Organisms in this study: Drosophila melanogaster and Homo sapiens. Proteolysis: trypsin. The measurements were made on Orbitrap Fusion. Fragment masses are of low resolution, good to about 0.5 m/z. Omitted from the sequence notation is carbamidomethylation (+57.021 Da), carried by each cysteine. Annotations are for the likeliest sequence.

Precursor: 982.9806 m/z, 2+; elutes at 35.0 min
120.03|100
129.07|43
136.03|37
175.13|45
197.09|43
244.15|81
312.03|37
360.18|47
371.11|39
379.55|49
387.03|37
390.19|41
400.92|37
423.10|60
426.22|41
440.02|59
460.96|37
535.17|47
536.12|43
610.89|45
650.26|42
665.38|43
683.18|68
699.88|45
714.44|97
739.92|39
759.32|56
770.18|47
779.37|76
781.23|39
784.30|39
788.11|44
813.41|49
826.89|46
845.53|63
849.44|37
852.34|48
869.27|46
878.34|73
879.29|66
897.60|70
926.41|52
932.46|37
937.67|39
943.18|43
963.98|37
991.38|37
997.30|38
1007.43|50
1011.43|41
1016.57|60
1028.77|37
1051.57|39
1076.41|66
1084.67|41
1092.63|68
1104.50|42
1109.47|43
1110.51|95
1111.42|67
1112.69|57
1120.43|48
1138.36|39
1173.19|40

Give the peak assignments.
F immonium 120.03
y1 175.13
b4 423.10
b6 683.18
b7 784.30
y7 926.41
y8 997.30
y9 1110.51
y9 isotope 1111.42

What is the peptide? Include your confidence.
  AVHDIFTAIAEMQSEFR [confident]

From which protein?
EG:BACR25B3.9 protein (Klp3A, Q9XZ29, Drosophila melanogaster), residues 116 to 132.

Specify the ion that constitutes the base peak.
The ion F immonium accounts for m/z 120.03: the immonium ion of phenylalanine.